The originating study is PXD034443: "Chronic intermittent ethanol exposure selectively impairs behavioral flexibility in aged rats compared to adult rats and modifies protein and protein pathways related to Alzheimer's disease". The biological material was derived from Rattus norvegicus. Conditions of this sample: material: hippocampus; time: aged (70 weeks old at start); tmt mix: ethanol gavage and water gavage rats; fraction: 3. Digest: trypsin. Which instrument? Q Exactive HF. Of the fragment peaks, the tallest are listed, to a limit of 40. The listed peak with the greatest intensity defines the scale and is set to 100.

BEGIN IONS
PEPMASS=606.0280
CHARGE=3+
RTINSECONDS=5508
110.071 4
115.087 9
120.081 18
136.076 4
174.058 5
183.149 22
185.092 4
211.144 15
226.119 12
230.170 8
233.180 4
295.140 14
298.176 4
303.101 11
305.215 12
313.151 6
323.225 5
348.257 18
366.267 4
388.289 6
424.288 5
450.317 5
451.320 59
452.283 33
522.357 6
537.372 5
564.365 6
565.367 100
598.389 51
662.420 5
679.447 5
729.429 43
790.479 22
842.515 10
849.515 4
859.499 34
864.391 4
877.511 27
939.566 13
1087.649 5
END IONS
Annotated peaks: 120.081: F immonium | 183.149: internal-LP-CO | 185.092: internal-SP | 211.144: internal-LP | 226.119: internal-PQ | 295.140: internal-PQS-H2O | 298.176: internal-SPL | 305.215: intact tag | 313.151: internal-PQS | 424.288: a_1 | 451.320: y_1 | 452.283: b_1 | 537.372: a_2 | 565.367: b_2 | 598.389: y_2 | 662.420: b_3 | 729.429: y_3 | 790.479: b_4 | 842.515: y_4 | 849.515: a_5 | 859.499: b_5-H2O | 877.511: b_5 | 939.566: y_5 | 1087.649: b_7
Call: (tmtpro)-FLPQSPLMFK(tmtpro) (secure)
Molecular formula: C75[13C]14H140N14[15N]4O19S | Share of listed intensity explained: 83% | Cleavages seen: 9 of 9 | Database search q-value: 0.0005 | Protein: Neurobeachin (Nbea, A0A8I6AP41) | Residues: 2581-2590 | Organism: Rattus norvegicus | Neutral mass: 1815.062 Da | Order not fixed by the main ion series: none